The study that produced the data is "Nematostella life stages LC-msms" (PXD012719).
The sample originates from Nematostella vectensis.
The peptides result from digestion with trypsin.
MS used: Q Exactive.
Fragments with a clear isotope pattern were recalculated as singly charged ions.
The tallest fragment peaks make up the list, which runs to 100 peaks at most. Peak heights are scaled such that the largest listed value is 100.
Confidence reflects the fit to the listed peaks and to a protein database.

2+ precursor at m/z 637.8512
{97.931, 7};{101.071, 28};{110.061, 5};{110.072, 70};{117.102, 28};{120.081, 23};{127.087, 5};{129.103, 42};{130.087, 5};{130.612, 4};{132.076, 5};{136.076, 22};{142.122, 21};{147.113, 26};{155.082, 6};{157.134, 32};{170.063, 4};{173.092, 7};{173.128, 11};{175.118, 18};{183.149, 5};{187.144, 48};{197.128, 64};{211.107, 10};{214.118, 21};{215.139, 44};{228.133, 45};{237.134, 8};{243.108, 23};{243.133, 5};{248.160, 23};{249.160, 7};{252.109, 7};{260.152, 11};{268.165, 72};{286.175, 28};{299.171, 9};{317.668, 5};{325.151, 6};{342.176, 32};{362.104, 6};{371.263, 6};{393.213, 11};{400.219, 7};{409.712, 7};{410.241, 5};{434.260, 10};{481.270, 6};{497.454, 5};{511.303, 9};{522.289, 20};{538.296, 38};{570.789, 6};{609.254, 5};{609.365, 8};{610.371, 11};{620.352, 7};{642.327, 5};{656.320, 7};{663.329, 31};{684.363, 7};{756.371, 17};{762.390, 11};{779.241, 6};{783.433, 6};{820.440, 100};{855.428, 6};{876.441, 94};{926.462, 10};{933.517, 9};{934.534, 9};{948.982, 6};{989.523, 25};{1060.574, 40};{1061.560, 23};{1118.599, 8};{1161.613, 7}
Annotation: 129.103 y1-H2O; 130.087 y1-NH3; 147.113 y1; 187.144 a2; 197.128 b2-H2O; 215.139 b2; 248.160 y2; 268.165 b3-H2O; 286.175 b3; 299.171 int. AIN; 400.219 int. TAIN; 434.260 y4; 663.329 y6; 876.441 y8; 989.523 y9; 1161.613 y11
Peptide candidates:
* ITAINVNDSVTK (confident)
Modified residues: none
Precursor mass error: +0.1 ppm
Bonds covered: 8 of 11
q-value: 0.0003
Neutral mass: 1273.688 Da